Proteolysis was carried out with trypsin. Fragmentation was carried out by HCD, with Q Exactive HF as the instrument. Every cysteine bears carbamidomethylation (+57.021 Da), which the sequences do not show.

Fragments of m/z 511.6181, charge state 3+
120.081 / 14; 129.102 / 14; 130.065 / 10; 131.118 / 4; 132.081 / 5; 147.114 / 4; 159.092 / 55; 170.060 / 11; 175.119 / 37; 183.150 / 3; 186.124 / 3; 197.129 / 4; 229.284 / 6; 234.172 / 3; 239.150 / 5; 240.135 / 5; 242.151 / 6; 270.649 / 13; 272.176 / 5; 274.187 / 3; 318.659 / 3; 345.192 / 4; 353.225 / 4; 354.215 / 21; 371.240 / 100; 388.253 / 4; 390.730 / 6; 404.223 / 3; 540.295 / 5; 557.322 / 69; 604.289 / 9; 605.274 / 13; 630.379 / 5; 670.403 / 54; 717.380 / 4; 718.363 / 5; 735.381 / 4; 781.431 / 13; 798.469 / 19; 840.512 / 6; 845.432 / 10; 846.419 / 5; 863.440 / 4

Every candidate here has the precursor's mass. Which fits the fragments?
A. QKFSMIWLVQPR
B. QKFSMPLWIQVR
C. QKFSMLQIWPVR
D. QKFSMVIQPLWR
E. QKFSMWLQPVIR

Candidate C. Matched fragment ions of the b and y series: 5 for A, 3 for B, 10 for C, 2 for D and 2 for E.

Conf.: 99%
Labelled peaks:
120.081	b2-H2O(2+)
159.092	imm W
175.119	y1
186.124	y3(2+)
197.129	int PV
239.150	b2-H2O
240.135	b2-NH3
242.151	int LQ
270.649	y4-NH3(2+)
274.187	y2
354.215	y3-NH3
371.240	y3
404.223	b3
540.295	y4-NH3
557.322	y4
604.289	b5-H2O
605.274	b5-NH3
670.403	y5
717.380	b6-H2O
718.363	b6-NH3
735.381	b6
781.431	y6-NH3
798.469	y6
845.432	b7-H2O
846.419	b7-NH3
863.440	b7